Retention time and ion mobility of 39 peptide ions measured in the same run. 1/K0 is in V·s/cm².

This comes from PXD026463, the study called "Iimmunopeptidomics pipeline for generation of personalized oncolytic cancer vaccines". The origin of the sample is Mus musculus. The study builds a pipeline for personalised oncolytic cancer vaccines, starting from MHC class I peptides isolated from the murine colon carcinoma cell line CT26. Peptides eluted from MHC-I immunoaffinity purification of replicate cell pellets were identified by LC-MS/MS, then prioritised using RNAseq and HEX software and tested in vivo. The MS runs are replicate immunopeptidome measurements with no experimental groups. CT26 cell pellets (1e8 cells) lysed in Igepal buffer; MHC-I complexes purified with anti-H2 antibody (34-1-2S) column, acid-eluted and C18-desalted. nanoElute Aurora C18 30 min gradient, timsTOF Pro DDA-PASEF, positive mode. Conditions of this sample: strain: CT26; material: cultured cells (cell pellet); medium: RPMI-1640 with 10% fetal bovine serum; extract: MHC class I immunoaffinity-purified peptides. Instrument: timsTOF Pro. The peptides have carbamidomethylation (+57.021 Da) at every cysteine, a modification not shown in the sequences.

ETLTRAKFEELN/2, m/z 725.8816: 14.9 min, 1/K0 1.048
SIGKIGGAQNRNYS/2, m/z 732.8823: 11.0 min, 1/K0 1.030
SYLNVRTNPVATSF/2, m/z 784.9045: 21.5 min, 1/K0 1.060
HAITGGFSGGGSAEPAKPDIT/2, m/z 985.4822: 15.3 min, 1/K0 1.179
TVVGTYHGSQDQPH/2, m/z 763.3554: 9.9 min, 1/K0 1.074
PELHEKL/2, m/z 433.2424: 12.9 min, 1/K0 0.792
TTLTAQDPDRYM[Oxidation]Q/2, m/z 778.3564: 13.6 min, 1/K0 1.046
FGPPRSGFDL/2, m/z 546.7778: 20.9 min, 1/K0 0.871
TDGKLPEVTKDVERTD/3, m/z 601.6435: 13.5 min, 1/K0 0.936
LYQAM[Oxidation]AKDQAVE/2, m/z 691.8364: 11.6 min, 1/K0 1.016
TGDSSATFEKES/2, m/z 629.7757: 10.3 min, 1/K0 0.930
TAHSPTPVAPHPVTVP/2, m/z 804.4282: 15.0 min, 1/K0 1.081
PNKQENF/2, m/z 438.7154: 8.5 min, 1/K0 0.790
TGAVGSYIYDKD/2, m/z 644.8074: 15.5 min, 1/K0 0.951
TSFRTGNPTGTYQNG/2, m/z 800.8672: 12.4 min, 1/K0 1.042
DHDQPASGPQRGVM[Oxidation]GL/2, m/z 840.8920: 13.0 min, 1/K0 1.082
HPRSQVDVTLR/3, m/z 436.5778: 10.0 min, 1/K0 0.832
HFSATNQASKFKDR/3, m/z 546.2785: 3.7 min, 1/K0 0.829
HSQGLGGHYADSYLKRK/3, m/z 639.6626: 10.4 min, 1/K0 0.932
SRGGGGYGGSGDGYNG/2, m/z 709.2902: 9.1 min, 1/K0 0.952
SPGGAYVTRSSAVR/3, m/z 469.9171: 10.3 min, 1/K0 0.806
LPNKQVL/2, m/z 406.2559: 16.9 min, 1/K0 0.774
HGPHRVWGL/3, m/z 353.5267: 11.2 min, 1/K0 0.729
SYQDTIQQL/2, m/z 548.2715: 20.3 min, 1/K0 0.883
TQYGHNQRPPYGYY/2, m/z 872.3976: 13.0 min, 1/K0 1.119
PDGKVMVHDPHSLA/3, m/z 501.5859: 14.7 min, 1/K0 0.824
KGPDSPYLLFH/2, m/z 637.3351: 19.8 min, 1/K0 0.980
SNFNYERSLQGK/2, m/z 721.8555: 12.5 min, 1/K0 1.046
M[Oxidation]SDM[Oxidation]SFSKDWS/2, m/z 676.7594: 15.2 min, 1/K0 0.974
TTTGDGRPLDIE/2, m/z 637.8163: 15.4 min, 1/K0 0.947
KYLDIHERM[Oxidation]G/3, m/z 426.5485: 10.1 min, 1/K0 0.786
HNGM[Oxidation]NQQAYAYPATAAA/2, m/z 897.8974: 13.7 min, 1/K0 1.130
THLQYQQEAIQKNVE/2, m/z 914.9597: 13.2 min, 1/K0 1.158
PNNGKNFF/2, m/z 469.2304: 17.5 min, 1/K0 0.790
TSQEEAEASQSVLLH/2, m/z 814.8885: 16.9 min, 1/K0 1.069
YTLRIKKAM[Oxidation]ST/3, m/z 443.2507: 10.4 min, 1/K0 0.782
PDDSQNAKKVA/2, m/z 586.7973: 15.1 min, 1/K0 0.896
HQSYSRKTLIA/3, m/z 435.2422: 9.2 min, 1/K0 0.796
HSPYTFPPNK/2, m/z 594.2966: 12.3 min, 1/K0 0.915